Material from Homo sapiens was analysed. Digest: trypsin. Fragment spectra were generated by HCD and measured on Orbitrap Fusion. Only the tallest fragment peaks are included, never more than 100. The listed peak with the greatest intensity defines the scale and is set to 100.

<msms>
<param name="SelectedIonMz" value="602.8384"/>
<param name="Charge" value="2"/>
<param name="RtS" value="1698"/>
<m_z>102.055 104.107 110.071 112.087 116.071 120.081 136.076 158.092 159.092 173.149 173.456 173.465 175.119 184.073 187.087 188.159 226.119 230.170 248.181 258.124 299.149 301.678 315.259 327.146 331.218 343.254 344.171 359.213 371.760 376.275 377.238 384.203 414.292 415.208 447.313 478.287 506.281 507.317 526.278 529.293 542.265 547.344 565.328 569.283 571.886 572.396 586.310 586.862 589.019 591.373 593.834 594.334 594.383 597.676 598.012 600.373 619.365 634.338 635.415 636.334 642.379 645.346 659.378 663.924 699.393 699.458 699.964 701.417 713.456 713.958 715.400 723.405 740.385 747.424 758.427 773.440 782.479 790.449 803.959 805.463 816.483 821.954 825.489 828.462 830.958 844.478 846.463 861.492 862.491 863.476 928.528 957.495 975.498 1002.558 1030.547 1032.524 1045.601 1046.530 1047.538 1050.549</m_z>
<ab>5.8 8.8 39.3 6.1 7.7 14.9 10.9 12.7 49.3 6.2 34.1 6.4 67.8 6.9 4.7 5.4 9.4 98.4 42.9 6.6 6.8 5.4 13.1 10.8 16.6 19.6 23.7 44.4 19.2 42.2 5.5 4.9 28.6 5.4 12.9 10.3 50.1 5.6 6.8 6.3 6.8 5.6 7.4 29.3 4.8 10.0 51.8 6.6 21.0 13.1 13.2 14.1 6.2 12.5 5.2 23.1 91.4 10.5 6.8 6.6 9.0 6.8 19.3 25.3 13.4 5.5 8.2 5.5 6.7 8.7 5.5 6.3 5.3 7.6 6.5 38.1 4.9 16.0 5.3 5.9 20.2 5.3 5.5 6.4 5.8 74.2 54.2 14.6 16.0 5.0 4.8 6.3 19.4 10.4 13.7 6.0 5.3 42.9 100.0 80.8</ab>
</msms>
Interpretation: [TMT6plex]-EFLPGAWR
Estimated confidence: 99%
Molecular formula: C55[13C]4H86N13[15N]O13
Theoretical neutral mass: 1203.6603 Da
Error: +1.6 ppm
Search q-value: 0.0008
Neutral mass: 1203.662 Da
Residues whose order the peaks leave open: P4-G5
Annotated peaks: y1 = 175.12; y5 = 586.31; y6 = 699.39; y7 = 846.46; b1 = 359.21; b2 = 506.28; b3 = 619.37; b5 = 773.44; b6 = 844.48; b7 = 1030.55; y1-NH3 = 158.09; y2-NH3 = 344.17; y3-NH3 = 415.21; y5-NH3 = 569.28; a1 = 331.22; a2 = 478.29; a3 = 591.37; a6 = 816.48; a7 = 1002.56; precursor-H2O++ = 593.83; internal-PGA = 226.12; Imm-E = 102.06; Imm-R-NH3 = 112.09; Imm-F = 120.08; Imm-W = 159.09; cleaved tag = 230.17; precursor-H2O++ isotope = 594.33